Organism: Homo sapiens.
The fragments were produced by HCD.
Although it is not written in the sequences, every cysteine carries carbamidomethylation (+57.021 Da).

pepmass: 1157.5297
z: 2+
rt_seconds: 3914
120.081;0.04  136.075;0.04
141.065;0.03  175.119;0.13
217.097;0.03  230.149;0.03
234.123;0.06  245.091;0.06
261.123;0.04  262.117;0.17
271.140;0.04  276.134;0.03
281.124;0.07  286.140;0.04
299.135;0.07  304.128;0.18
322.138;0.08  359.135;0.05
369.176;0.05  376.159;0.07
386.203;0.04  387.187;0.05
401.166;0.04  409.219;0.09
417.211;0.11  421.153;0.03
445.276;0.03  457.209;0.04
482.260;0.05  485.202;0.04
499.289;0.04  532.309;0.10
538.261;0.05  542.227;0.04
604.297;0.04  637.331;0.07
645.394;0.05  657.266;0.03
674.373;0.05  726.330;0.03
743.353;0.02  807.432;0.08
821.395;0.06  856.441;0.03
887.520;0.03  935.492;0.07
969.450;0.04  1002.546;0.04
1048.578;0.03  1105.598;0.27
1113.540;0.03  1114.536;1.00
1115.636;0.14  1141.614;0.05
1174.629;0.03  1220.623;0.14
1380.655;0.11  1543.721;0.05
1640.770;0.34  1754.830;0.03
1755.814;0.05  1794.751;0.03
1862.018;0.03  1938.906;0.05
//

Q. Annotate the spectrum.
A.
175.119: y1
409.219: y3
538.261: y4
637.331: y5
807.432: y7
935.492: y8
1048.578: y9
1105.598: y10
1220.623: y11
1380.655: y12
1543.721: y13
1640.770: y14
1938.906: y17
262.117: b2
376.159: b3
245.091: b2-NH3
359.135: b3-NH3
657.266: b6-NH3
234.123: a2
261.123: PY internal
281.124: NPS-H2O internal
286.140: N(deam)GI internal
299.135: NPS internal
421.153: PYC internal
120.081: F immonium
136.075: Y immonium

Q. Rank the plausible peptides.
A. NFNPSNPYCN(deam)GIQGIVEAYR
Confidence: very strong, 99%
Alternative assignments: none

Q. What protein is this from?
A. Copine-3 (CPNE3, O75131), residues 364 to 383.

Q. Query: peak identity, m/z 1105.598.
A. The peak at m/z 1105.598 belongs to y10, i.e. the last 10 residues (GIQGIVEAYR), charge 1+.

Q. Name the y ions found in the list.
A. y1, y3, y4, y5, y7, y8, y9, y10, y11, y12, y13, y14 and y17.